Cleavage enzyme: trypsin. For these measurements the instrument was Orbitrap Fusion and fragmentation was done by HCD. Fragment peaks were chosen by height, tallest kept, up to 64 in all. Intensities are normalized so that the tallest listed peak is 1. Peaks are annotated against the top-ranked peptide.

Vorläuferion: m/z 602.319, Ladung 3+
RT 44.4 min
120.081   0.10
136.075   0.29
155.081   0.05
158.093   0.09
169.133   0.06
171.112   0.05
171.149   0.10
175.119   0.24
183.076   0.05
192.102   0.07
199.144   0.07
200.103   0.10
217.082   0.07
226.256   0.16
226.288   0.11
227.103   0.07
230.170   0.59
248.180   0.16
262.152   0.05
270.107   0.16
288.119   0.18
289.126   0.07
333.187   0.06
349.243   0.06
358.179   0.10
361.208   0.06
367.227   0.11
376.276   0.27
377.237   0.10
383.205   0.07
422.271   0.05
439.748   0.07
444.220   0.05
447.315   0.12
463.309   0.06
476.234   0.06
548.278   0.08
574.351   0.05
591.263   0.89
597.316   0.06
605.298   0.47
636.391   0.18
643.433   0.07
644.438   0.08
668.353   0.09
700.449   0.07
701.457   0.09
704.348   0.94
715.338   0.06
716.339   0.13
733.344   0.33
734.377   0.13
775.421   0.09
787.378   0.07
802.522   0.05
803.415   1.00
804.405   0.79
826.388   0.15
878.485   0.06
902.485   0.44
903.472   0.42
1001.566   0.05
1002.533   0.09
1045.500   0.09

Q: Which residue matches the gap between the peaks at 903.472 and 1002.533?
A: The interval measures 99.061 and matches valine (V), residue mass 99.068.

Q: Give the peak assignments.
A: [(175.119, "y(1)"), (262.152, "y(2)"), (333.187, "y(3)"), (548.278, "y(5)"), (605.298, "y(6)"), (733.344, "y(7)"), (804.405, "y(8)"), (903.472, "y(9)"), (1002.533, "y(10)"), (361.208, "b(1)"), (476.234, "b(2)"), (591.263, "b(3)"), (704.348, "b(4)"), (803.415, "b(5)"), (902.485, "b(6)"), (1001.566, "b(7)"), (158.093, "y(1)-NH3"), (444.220, "y(4)-NH3"), (715.338, "y(7)-H2O"), (716.339, "y(7)-NH3"), (358.179, "y(7)-H2O++"), (787.378, "y(8)-NH3"), (775.421, "a(5)"), (171.112, "VA internal"), (171.149, "VV-CO internal"), (199.144, "VV internal"), (200.103, "AQ internal"), (230.170, "tag ion")]

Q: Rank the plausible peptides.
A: (tmt)-MDDIVVVAQGSQASR [confident, 99%]

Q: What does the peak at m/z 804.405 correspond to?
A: That's y(8) at m/z 804.405, in other words the last 8 residues (AQGSQASR), charge 1+.

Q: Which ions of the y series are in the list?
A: y1, y2, y3, y5, y6, y7, y8, y9 and y10.

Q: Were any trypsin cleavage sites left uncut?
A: It has none.